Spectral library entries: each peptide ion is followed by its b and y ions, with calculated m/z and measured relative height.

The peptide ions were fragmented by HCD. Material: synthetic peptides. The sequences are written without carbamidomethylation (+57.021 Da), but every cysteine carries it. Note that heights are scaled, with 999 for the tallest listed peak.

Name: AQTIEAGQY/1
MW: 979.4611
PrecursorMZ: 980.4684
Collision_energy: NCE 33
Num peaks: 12
182.08 24 y1
200.10 795 b2
301.15 999 b3
310.14 120 y2
367.16 132 y3
414.23 132 b4
438.20 60 y4
543.28 132 b5
567.24 36 y5
614.31 48 b6
671.34 36 b7
680.33 12 y6

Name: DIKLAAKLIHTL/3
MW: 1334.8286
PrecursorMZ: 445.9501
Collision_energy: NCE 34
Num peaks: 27
132.10 330 y1
229.12 258 b2
233.15 999 y2
298.69 82 y5 2+
357.21 175 b3
362.74 82 y6 2+
370.21 886 y3
398.26 103 y7 2+
427.28 93 b8 2+
433.78 185 y8 2+
470.30 433 b4
483.29 360 y4
483.82 103 b9 2+
490.32 319 y9 2+
541.33 412 b5
552.35 196 b10 2+
554.37 762 y10 2+
596.38 433 y5
602.87 51 b11 2+
612.37 258 b6
724.47 196 y6
740.47 51 b7
795.51 144 y7
853.55 62 b8
866.55 278 y8
966.63 31 b9
979.63 93 y9

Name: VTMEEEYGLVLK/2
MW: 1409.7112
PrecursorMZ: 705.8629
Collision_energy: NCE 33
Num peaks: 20
147.11 290 y1
201.12 759 b2
260.20 390 y2
332.16 40 b3
359.27 330 y3
461.21 60 b4
472.35 120 y4
529.37 480 y5
540.28 10 y9 2+
605.80 70 y10 2+
656.33 10 y11 2+
692.43 529 y6
719.29 20 b6
821.48 460 y7
939.38 20 b8
950.52 899 y8
1052.46 50 b9
1079.56 999 y9
1210.60 799 y10
1311.65 230 y11

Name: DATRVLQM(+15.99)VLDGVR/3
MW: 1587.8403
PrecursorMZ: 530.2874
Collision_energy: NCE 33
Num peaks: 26
175.12 110 y1
187.07 90 b2
272.15 10 b5 2+
274.19 10 y2
280.16 20 y5 2+
288.12 20 b3
328.69 40 b6 2+
331.21 579 y3
392.72 230 b7 2+
403.22 20 y7 2+
444.22 100 b4
446.24 559 y4
466.24 380 b8 2+
467.24 50 y8 2+
515.77 20 b9 2+
543.29 170 b5
559.32 999 y5
651.37 30 y11 2+
656.37 330 b6
658.39 430 y6
701.90 220 y12 2+
784.43 380 b7
805.42 140 y7
931.47 220 b8
933.48 50 y8
1030.54 80 b9

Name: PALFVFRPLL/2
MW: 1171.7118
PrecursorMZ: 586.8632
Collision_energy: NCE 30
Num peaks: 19
132.10 150 y1
169.10 949 b2
245.19 40 y2
282.18 599 b3
342.24 689 y3
416.25 50 b7 2+
429.25 240 b4
464.77 30 b8 2+
498.34 170 y4
521.32 50 b9 2+
528.32 110 b5
645.41 549 y5
675.39 40 b6
744.48 699 y6
831.49 100 b7
891.55 999 y7
1004.63 699 y8
1041.62 50 b9
1075.67 320 y9

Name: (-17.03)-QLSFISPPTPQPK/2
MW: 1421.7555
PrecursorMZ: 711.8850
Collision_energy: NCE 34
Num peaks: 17
147.11 50 y1
225.12 50 b2
244.17 290 y2
312.16 190 b3
334.19 20 y6 2+
382.72 110 y7 2+
459.22 240 b4
469.28 350 y4
570.32 30 y5
572.31 50 b5
659.34 70 b6
667.38 150 y6
764.43 999 y7
851.46 749 y8
964.55 100 y9
1051.55 10 b10
1179.60 30 b11

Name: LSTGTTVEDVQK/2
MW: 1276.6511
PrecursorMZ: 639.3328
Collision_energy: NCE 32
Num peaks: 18
147.11 290 y1
201.12 559 b2
275.17 310 y2
359.19 60 b4
374.24 380 y3
409.72 50 y7 2+
460.24 100 b5
489.27 410 y4
539.27 50 y10 2+
618.31 689 y5
717.38 679 y6
818.43 909 y7
904.43 50 b9
919.47 500 y8
976.49 999 y9
1077.54 629 y10
1131.55 30 b11
1164.57 480 y11

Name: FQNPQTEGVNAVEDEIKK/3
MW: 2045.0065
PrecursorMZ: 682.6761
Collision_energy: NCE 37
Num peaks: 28
147.11 200 y1
275.21 410 y2
276.13 999 b2
388.29 180 y3
390.18 280 b3
430.74 30 y7 2+
466.26 40 y8 2+
517.33 210 y4
523.28 40 y9 2+
601.32 40 y11 2+
615.29 70 b5
632.36 250 y5
665.85 20 y12 2+
716.34 40 b6
761.40 629 y6
828.93 190 y15 2+
845.38 30 b7
860.47 370 y7
885.95 20 y16 2+
902.40 100 b8
931.51 260 y8
1001.47 30 b9
1045.55 430 y9
1115.51 20 b10
1144.62 50 y10
1201.64 270 y11
1330.68 100 y12
1431.73 210 y13

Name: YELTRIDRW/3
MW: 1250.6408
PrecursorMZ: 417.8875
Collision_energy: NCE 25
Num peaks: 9
205.10 30 y1
293.11 100 b2
361.20 30 y2
373.21 20 y5 2+
423.73 90 y6 2+
476.23 10 y3
480.27 999 y7 2+
544.80 979 y8 2+
589.31 10 y4